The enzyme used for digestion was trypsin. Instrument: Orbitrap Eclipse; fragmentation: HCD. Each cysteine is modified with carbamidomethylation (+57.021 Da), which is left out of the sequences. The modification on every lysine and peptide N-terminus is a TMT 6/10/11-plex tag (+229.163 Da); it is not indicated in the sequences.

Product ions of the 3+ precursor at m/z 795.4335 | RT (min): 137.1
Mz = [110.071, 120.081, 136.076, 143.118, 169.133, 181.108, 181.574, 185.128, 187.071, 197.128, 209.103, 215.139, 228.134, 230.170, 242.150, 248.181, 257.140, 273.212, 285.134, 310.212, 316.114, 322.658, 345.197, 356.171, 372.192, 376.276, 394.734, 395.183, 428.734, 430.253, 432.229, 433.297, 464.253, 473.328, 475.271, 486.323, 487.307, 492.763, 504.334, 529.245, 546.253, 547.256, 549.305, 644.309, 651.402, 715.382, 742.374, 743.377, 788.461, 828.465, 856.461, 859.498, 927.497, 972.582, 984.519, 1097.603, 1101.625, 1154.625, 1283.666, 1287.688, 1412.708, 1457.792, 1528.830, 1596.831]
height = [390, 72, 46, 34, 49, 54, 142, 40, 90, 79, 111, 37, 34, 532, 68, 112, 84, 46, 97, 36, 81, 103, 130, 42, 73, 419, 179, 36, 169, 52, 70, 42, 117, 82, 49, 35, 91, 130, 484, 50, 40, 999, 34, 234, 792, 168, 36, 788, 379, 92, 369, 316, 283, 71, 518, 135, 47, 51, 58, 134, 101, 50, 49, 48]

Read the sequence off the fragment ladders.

The neutral mass of the precursor (m/z 795.4335, 3+) is 2383.279 Da.

y series, read from the C-terminus, beginning at water plus a proton (19.018):
y1 376.276: +357.258 = K(+229.16)
y2 504.334: +128.058 = Q
y3 651.402: +147.068 = F
y4 788.461: +137.059 = H
y5 859.498: +71.037 = A
y6 972.582: +113.084 = L/I
y7 1101.625: +129.043 = E
y(n) 1287.688: +186.063 = a gap that fits W, or A + D, or E + G (order open)
y(n) 1457.792: +170.104 = a gap that fits A + V, or G + L/I (order open)
y(n) 1528.830: +71.038 = A
From the last y ion to the intact peptide (MH+): 855.46 = a stretch of undetermined residues

b series | from N-terminus | start H+ (1.007):
b1 345.197: +344.190 = D with the terminal +229.16
b2 432.229: +87.032 = S
b3 547.256: +115.027 = D
b4 644.309: +97.053 = P
b5 743.377: +99.068 = V
b6 856.461: +113.084 = L/I
b7 927.497: +71.036 = A
b8 984.519: +57.022 = G
b9 1097.603: +113.084 = L/I
b10 1154.625: +57.022 = G
b11 1283.666: +129.041 = E
b12 1412.708: +129.042 = E
b14 1596.831: +184.123 = a gap that fits A + L/I (order open)

The matching sequence is DSDPVLAGIGEEIAHFQK, which has a calculated mass of 2383.279 Da. The mass differences alone cannot distinguish L from I.

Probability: 99%
Labelled peaks:
- y1, 376.276
- y2, 504.334
- y3, 651.402
- y4, 788.461
- y4++, 394.734
- y5, 859.498
- y5++, 430.253
- y6, 972.582
- y7, 1101.625
- y9, 1287.688
- y11, 1457.792
- y12, 1528.830
- b1, 345.197
- b2, 432.229
- b3, 547.256
- b4, 644.309
- b5, 743.377
- b6, 856.461
- b7, 927.497
- b8, 984.519
- b9, 1097.603
- b10, 1154.625
- b11, 1283.666
- b12, 1412.708
- b14, 1596.831
- y2-H2O, 486.323
- y2-NH3, 487.307
- b3-H2O, 529.245
- a5, 715.382
- a6, 828.465
- internal PV-CO, 169.133
- internal AH-CO, 181.108
- internal LA, 185.128
- internal GE, 187.071
- internal PV, 197.128
- internal AH, 209.103
- internal GIG, 228.134
- internal LAG, 242.150
- internal HF-CO, 257.140
- internal HF, 285.134
- internal PVL, 310.212
- internal GEE, 316.114
- internal AHF, 356.171
- Imm-H, 110.071
- Imm-F, 120.081
- intact tag, 230.170